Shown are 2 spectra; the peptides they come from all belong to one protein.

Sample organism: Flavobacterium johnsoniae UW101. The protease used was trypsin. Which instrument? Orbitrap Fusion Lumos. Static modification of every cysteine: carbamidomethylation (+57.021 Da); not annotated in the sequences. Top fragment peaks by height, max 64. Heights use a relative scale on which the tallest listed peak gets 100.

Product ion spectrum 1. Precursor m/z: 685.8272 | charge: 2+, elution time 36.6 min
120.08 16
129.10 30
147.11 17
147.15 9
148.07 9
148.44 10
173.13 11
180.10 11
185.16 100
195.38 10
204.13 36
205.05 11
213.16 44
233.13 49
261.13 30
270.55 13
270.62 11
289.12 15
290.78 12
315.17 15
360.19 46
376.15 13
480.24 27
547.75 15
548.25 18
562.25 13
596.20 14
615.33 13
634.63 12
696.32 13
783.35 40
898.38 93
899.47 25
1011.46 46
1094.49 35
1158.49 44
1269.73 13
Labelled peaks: 120.08 = Imm-F | 129.10 = y(1)-H2O+ | 147.11 = y(1)+ | 185.16 = a(2)+ | 204.13 = y(2)+ | 213.16 = b(2)+ | 233.13 = int(IM[Oxidation]-CO) | 261.13 = int(IM[Oxidation]) | 315.17 = y(3)-H2O+ | 360.19 = b(3)+ | 376.15 = int(M[Oxidation]ID) | 480.24 = y(4)+ | 696.32 = y(6)+ | 783.35 = y(7)+ | 898.38 = y(8)+ | 1011.46 = y(9)+ | 1094.49 = y(10)-CH4SO+ | 1158.49 = y(10)+
Call: VIM[Oxidation]IDSTDFEGK
Est. probability: 99%

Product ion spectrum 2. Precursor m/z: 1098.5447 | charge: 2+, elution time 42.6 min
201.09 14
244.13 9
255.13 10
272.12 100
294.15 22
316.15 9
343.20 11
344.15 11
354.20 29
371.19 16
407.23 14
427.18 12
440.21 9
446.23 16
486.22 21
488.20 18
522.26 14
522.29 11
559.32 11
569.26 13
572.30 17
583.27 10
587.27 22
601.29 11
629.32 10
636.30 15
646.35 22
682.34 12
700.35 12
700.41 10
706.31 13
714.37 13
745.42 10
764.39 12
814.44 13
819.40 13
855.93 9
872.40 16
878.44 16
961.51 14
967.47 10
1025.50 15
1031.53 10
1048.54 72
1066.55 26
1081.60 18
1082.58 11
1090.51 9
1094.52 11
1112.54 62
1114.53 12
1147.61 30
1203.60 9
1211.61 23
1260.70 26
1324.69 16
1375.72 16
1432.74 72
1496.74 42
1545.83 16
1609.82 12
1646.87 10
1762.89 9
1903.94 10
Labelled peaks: 201.09 = int(AE) | 244.13 = a(3)+ | 272.12 = b(3)+ | 294.15 = y(2)+ | 316.15 = int(VDT) | 343.20 = a(4)+ | 344.15 = int(EVD) | 371.19 = b(4)+ | 407.23 = y(3)+ | 486.22 = b(5)+ | 522.26 = y(4)+ | 569.26 = b(6)-H2O+ | 572.30 = y(5)-CH4SO+ | 587.27 = b(6)+ | 636.30 = y(5)+ | 682.34 = b(7)-H2O+ | 700.35 = b(7)+ | 764.39 = y(6)+ | 814.44 = y(7)-CH4SO+ | 855.93 = y(15)++ | 872.40 = b(9)+ | 878.44 = y(7)+ | 961.51 = y(8)-CH4SO+ | 967.47 = b(10)-H2O+ | 1025.50 = y(8)+ | 1048.54 = y(9)-CH4SO+ | 1066.55 = b(11)-H2O+ | 1094.52 = y(9)-H2O+ | 1112.54 = y(9)+ | 1147.61 = y(10)-CH4SO+ | 1211.61 = y(10)+ | 1260.70 = y(11)-CH4SO+ | 1324.69 = y(11)+ | 1375.72 = y(12)-CH4SO+ | 1432.74 = y(13)-CH4SO+ | 1496.74 = y(13)+ | 1545.83 = y(14)-CH4SO+ | 1609.82 = y(14)+ | 1646.87 = y(15)-CH4SO+
Call: AAEVDTLGDLVSFNKNDLM[Oxidation]K
Est. probability: 99%

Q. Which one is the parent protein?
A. DNA-directed RNA polymerase subunit alpha (rpoA, A5FN15).

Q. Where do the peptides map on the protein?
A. VIMIDSTDFEGK (12-23), AAEVDTLGDLVSFNKNDLMK (276-295).

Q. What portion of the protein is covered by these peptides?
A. 32 of 330 residues; coverage 10%.